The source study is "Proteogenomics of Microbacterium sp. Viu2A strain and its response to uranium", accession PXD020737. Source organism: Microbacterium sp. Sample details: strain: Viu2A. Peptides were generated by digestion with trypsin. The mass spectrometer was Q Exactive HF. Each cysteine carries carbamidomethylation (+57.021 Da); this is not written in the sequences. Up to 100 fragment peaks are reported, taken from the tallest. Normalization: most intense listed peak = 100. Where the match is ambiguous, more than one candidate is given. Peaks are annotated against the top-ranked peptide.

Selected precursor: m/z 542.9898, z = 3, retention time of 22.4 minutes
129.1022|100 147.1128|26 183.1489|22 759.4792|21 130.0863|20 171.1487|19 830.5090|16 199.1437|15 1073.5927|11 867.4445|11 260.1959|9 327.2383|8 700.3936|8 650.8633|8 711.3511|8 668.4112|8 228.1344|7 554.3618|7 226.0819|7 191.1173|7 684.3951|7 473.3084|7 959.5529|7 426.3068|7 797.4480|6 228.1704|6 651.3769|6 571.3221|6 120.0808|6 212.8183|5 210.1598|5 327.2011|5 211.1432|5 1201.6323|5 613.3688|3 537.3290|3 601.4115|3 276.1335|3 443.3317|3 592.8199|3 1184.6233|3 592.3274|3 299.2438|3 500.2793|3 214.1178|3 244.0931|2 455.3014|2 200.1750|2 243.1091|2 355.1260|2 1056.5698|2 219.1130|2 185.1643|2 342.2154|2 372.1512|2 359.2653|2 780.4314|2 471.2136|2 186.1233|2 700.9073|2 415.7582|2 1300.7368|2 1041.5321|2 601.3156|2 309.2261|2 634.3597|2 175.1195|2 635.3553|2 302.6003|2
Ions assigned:
129.1022,y1-H2O
147.1128,y1
759.4792,y7
130.0863,y1-NH3
171.1487,internal VV-CO
830.5090,y8
199.1437,internal VV
1073.5927,y10
260.1959,y2
327.2383,b3
700.3936,y13++
650.8633,y12++
668.4112,b6
228.1344,internal VQ
554.3618,b5
226.0819,internal NE-H2O
473.3084,y4
959.5529,y9
426.3068,b4
797.4480,b7
228.1704,b2
651.3769,b6-NH3
210.1598,b2-H2O
327.2011,internal VVQ
211.1432,b2-NH3
592.8199,y11-NH3++
1184.6233,y11-NH3
592.3274,y11-H2O++
299.2438,a3
214.1178,internal NV
244.0931,internal NE
200.1750,a2
243.1091,internal QN
1056.5698,y10-NH3
342.2154,internal KNV
372.1512,internal QNE
359.2653,y3
780.4314,b7-NH3
186.1233,internal NV-CO
415.7582,y8++
309.2261,b3-H2O
Match: KVVVQNEAGTKNVIK
Probability correct: 0.99
Calculated mass: 1625.9465 Da | Bond coverage: 11 of 14 | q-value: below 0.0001 | Protein: 30S ribosomal protein S19 (rpsS, A0ACD4B4A0) | Observed mass: 1625.948 Da